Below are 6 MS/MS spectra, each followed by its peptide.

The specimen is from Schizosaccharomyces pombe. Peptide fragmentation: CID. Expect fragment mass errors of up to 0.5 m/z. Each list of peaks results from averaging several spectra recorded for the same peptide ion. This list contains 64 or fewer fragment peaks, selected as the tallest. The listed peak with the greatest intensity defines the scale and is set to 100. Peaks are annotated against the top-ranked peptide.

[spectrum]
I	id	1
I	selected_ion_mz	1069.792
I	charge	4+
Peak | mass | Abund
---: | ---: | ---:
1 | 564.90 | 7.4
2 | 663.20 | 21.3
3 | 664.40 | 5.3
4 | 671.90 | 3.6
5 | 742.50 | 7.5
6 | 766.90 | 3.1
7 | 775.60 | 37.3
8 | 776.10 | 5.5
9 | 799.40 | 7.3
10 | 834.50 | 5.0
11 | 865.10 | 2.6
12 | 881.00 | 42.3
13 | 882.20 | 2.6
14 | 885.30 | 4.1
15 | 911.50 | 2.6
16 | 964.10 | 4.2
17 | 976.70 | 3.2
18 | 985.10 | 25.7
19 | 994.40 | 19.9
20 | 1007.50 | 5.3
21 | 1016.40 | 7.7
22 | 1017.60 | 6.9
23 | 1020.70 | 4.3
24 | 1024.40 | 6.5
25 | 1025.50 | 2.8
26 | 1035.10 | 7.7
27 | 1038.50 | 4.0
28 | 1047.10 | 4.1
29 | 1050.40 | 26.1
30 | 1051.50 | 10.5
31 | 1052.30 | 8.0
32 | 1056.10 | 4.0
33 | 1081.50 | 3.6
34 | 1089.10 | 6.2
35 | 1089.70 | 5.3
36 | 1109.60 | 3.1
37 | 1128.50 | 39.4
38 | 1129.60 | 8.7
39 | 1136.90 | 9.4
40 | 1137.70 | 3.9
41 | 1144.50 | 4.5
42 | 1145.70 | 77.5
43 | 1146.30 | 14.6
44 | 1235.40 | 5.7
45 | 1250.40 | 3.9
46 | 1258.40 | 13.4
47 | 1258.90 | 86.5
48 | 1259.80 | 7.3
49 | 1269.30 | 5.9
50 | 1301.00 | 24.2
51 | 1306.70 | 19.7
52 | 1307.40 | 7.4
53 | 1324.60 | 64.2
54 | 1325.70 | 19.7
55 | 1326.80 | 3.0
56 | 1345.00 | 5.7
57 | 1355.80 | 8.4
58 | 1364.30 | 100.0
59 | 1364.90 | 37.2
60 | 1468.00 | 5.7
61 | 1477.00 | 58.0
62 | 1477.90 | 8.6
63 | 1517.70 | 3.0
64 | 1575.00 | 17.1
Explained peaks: 1128.50 y10, 564.90 y10^2+, 1324.60 y12 +PV, 663.20 y12^2+, 775.60 y14^2+ +PQ, 881.00 y16^2+ +PN, 994.40 y18^2+ +PE, 911.50 b8, 742.50 b14^2+, 834.50 b16^2+ +IA, 964.10 b19^2+ +GDS, 1089.10 b21^2+ +SY, 1145.70 b22^2+ +I, 1258.90 b24^2+ +PE, 1307.40 b25^2+ +P, 1364.30 b26^2+ +N, 1477.00 b28^2+ +PQ, 1575.00 b30^2+ +PV, 1306.70 y12-H2O, 1129.60 y10 isotope, 1325.70 y12 isotope
Possible sequences:
* FRPPQGVELPSAGFIAGDSSYIPEPNPQPVPETEVTIDPK, probability 0.90
Chemical formula: C194H295N47O62
Calculated mass: 4275.1376 Da
Bond coverage: 11 of 39
Source protein: Aconitase-ribosomal protein bL21m fusion protein (aco2, Q9P7D4)
Taxon: Schizosaccharomyces pombe

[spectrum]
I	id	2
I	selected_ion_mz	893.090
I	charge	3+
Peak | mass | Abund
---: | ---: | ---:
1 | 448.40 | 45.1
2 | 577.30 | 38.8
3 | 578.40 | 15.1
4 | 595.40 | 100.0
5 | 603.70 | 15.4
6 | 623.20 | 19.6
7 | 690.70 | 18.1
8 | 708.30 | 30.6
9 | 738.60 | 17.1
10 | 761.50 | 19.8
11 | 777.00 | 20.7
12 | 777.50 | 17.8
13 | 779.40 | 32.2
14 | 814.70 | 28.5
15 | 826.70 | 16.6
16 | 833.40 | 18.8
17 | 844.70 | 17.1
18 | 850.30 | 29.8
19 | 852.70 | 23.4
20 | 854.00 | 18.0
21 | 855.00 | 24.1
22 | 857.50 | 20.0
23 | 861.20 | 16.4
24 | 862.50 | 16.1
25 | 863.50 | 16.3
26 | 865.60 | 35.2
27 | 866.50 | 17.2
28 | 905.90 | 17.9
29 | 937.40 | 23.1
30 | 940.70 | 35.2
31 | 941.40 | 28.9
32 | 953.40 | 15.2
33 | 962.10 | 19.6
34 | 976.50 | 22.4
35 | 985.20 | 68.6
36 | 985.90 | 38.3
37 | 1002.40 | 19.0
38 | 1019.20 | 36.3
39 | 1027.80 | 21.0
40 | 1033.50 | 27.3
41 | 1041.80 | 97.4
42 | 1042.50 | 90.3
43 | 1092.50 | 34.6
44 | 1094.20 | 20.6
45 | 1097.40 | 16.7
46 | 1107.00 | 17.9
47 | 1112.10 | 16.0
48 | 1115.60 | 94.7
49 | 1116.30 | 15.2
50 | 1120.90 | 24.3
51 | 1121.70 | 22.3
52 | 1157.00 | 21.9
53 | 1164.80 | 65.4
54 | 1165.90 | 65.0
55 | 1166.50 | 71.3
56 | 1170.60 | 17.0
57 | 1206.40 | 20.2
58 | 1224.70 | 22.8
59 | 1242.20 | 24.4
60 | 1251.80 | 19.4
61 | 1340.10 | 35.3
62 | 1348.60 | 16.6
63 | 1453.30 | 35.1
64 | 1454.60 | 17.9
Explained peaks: 448.40 y4, 595.40 y5 +F, 708.30 y6 +L, 779.40 y7 +A, 850.30 y8 +A, 937.40 y9 +S, 1224.70 y12 +GET, 1027.80 y21^2+, 623.20 b6, 953.40 b10, 1170.60 b12 +GC[+57.0215], 985.20 b21^2+, 1041.80 b22^2+ +L, 1115.60 b23^2+ +F, 1166.50 b24^2+ +T, 833.40 y8-NH3, 976.50 b21-H2O^2+, 1157.00 b24-H2O^2+
Possible sequences:
* AFISGFDGSAGC[+57.0215]AVIGETSAALFTDGR, probability 0.90
Chemical formula: C116H177N31O40S
Calculated mass: 2676.2490 Da
Bond coverage: 11 of 26
Source protein: Uncharacterized peptidase C22G7.01c (SPAC22G7.01c, Q09795)
Taxon: Schizosaccharomyces pombe

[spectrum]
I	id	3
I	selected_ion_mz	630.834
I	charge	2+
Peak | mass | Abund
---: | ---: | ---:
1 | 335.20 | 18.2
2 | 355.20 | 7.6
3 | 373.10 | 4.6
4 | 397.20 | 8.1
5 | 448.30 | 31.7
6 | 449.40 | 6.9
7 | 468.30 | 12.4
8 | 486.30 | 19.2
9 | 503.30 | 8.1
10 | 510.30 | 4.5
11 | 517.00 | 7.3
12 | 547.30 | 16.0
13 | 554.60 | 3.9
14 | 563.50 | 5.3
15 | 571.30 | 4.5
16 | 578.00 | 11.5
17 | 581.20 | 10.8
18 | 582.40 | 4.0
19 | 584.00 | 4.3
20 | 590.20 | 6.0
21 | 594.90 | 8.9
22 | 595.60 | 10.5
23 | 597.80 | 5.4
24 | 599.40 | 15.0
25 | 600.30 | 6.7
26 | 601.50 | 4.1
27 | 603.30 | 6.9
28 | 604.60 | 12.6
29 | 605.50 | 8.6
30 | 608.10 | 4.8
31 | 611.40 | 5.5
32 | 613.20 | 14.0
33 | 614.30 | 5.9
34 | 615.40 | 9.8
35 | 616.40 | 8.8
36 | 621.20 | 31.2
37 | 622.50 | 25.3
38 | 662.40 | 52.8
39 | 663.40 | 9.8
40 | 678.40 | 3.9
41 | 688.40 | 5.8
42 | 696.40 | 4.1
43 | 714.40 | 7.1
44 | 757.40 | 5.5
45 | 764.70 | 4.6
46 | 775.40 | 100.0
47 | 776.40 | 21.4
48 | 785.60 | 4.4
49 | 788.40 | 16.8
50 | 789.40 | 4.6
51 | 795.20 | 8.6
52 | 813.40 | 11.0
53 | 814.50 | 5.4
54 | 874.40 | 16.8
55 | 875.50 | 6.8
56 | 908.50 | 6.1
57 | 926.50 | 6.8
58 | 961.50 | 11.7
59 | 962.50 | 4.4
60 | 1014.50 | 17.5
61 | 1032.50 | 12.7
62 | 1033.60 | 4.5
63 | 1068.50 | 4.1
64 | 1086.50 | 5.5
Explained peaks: 335.20 y2 +C[+57.0215]R, 448.30 y3 +I, 547.30 y4 +V, 662.40 y5 +D, 775.40 y6 +L, 874.40 y7 +V, 961.50 y8 +S, 1032.50 y9 +A, 486.30 b5, 599.40 b6 +L, 714.40 b7 +D, 813.40 b8 +V, 926.50 b9 +I, 1086.50 b10 +C[+57.0215], 757.40 y6-H2O, 1014.50 y9-H2O, 468.30 b5-H2O, 696.40 b7-H2O, 908.50 b9-H2O, 1068.50 b10-H2O, 571.30 a6, 449.40 y3 isotope, 600.30 b6 isotope, 663.40 y5 isotope, 776.40 y6 isotope, 814.50 b8 isotope, 875.50 y7 isotope, 962.50 y8 isotope, 1033.60 y9 isotope
Possible sequences:
* IDASVLDVIC[+57.0215]R, probability 0.99
Chemical formula: C53H93N15O18S
Calculated mass: 1259.6544 Da
Bond coverage: 9 of 10
Source protein: Cytosolic neutral trehalase (ntp1, O42893)
Taxon: Schizosaccharomyces pombe

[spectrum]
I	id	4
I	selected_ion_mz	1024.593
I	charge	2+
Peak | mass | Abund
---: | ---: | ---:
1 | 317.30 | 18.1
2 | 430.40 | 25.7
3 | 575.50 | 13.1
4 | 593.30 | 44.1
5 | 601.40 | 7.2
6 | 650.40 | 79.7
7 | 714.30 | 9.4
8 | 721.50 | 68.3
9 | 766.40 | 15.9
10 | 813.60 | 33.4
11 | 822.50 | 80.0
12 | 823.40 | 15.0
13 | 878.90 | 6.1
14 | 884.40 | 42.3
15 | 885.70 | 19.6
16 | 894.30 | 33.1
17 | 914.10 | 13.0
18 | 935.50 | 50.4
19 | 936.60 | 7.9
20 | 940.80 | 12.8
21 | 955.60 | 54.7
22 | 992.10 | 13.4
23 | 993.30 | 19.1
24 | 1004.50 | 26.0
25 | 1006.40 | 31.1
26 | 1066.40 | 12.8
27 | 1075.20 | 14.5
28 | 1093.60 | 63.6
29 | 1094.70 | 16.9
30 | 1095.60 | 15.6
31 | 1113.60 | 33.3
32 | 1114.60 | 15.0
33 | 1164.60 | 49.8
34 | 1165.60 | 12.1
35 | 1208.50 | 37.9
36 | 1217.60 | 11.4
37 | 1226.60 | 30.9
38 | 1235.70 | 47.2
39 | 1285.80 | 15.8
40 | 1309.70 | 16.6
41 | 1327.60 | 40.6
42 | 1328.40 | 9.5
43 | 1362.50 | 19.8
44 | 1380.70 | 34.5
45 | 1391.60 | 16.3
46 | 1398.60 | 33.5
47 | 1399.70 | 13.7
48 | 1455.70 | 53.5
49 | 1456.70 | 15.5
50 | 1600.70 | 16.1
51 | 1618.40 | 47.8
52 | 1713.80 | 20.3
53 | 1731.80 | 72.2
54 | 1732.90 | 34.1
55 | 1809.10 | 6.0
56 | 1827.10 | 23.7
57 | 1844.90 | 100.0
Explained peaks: 317.30 y3 +LGK, 430.40 y4 +L, 593.30 y5 +Y, 650.40 y6 +G, 721.50 y7 +A, 822.50 y8 +T, 935.50 y9 +L, 1093.60 y11 +AS, 1164.60 y12 +A, 1235.70 y13 +A, 1391.60 y15 +GV, 894.30 y19^2+, 714.30 b7, 813.60 b8 +V, 884.40 b9 +A, 955.60 b10 +A, 1113.60 b12 +AS, 1226.60 b13 +L, 1327.60 b14 +T, 1398.60 b15 +A, 1455.70 b16 +G, 1731.80 b18 +YL, 1844.90 b19 +L, 1004.50 y10-H2O, 1217.60 y13-H2O, 885.70 y19-H2O^2+, 1309.70 b14-H2O, 1380.70 b15-H2O, 1600.70 b17-H2O, 1713.80 b18-H2O, 1827.10 b19-H2O, 823.40 y8 isotope, 936.60 y9 isotope, 1094.70 y11 isotope, 1114.60 b12 isotope, 1165.60 y12 isotope, 1328.40 b14 isotope, 1399.70 b15 isotope, 1456.70 b16 isotope, 1732.90 b18 isotope
Possible sequences:
* FLPIVSGVAAASLTAGYLLGK, probability 0.99
Chemical formula: C97H158N22O26
Calculated mass: 2047.1718 Da
Bond coverage: 14 of 20
Source protein: Mitochondrial intermembrane space import and assembly protein 40 (mia40, P87059)
Taxon: Schizosaccharomyces pombe

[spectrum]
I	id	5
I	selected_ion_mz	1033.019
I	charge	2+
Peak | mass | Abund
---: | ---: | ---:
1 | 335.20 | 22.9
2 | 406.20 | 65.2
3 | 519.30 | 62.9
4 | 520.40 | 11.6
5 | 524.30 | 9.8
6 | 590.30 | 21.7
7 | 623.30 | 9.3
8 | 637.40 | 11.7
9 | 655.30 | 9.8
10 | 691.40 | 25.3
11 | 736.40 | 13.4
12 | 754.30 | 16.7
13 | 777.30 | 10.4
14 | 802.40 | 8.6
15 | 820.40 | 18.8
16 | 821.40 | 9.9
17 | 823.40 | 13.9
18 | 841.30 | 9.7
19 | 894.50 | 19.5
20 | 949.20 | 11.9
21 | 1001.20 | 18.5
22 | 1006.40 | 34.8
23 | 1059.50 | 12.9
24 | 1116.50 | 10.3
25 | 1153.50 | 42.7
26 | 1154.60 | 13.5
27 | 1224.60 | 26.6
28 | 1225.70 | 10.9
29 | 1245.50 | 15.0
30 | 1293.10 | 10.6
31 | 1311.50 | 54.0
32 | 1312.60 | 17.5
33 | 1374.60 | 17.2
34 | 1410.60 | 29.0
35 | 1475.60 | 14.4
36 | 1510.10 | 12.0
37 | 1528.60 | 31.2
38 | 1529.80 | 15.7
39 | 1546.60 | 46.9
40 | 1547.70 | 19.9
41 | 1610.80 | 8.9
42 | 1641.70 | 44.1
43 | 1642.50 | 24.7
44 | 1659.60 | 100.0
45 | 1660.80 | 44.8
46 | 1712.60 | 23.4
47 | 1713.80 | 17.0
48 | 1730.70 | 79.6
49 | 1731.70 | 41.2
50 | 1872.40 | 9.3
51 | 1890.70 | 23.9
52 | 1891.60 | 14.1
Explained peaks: 335.20 y2 +C[+57.0215]R, 406.20 y3 +A, 519.30 y4 +L, 590.30 y5 +A, 691.40 y6 +T, 820.40 y7 +E, 949.20 y8 +E, 1006.40 y9 +G, 1153.50 y10 +M[+15.9949], 1224.60 y11 +A, 1311.50 y12 +S, 1410.60 y13 +V, 1610.80 y15 +TV, 655.30 b6, 754.30 b7 +V, 841.30 b8 +S, 1059.50 b10 +AM[+15.9949], 1116.50 b11 +G, 1245.50 b12 +E, 1374.60 b13 +E, 1475.60 b14 +T, 1546.60 b15 +A, 1659.60 b16 +L, 1730.70 b17 +A, 1890.70 b18 +C[+57.0215], 802.40 y7-H2O, 637.40 b6-H2O, 736.40 b7-H2O, 823.40 b8-H2O, 894.50 b9-H2O, 1528.60 b15-H2O, 1641.70 b16-H2O, 520.40 y4 isotope, 821.40 y7 isotope, 1154.60 y10 isotope, 1225.70 y11 isotope, 1312.60 y12 isotope, 1547.70 b15 isotope, 1642.50 b16-H2O isotope, 1731.70 b17 isotope, 1891.60 b18 isotope
Possible sequences:
* DLIITVVSAM[+15.9949]GEETALAC[+57.0215]R, probability 0.99
Chemical formula: C86H149N23O31S2
Calculated mass: 2064.0231 Da
Bond coverage: 14 of 18
Source protein: Eukaryotic translation initiation factor 5A-1 (tif51a, P56289)
Taxon: Schizosaccharomyces pombe

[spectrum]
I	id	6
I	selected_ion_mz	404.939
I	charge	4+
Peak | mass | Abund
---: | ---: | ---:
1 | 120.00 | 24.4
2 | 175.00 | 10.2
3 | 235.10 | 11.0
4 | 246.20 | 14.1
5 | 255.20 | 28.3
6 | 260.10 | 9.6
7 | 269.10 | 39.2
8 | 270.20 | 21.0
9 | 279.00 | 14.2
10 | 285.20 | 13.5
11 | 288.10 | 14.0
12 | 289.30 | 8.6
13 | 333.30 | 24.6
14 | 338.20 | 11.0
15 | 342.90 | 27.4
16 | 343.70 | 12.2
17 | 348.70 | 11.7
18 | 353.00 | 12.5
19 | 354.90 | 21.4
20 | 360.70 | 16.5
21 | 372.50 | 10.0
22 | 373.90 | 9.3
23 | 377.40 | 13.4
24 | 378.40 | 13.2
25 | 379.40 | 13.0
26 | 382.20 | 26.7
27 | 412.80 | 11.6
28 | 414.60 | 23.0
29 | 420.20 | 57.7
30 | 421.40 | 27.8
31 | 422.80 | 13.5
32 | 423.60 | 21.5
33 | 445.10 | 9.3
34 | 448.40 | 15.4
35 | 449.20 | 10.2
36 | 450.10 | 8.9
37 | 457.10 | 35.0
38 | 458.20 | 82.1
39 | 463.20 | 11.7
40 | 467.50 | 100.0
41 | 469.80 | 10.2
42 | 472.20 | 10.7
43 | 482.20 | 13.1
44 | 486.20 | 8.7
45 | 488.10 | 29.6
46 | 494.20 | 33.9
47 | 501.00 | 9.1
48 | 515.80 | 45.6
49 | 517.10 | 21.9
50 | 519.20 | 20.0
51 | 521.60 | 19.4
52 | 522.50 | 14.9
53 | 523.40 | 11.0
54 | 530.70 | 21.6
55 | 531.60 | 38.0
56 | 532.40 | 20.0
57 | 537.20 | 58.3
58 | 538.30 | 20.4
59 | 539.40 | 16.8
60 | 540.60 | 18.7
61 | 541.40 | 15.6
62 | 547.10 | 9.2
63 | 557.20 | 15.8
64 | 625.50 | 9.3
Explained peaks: 175.00 y1 +R, 333.30 y3 +TG, 420.20 y4 +S, 557.20 y5 +H, 467.50 y9^2+, 494.20 y13^3+, 285.20 b2 +HF, 537.20 b4 +DH, 269.10 b4^2+, 457.10 b8^2+, 530.70 b9^2+ +F, 519.20 b4-H2O, 120.00 immonium F, 538.30 b4 isotope
Possible sequences:
* HFDHFSAAFHSTGR, probability 0.99
Chemical formula: C73H97N23O20
Calculated mass: 1615.7280 Da
Bond coverage: 9 of 13
Source protein: Inclusion body clearance protein IML2 (SPBC83.16c, O94699)
Taxon: Schizosaccharomyces pombe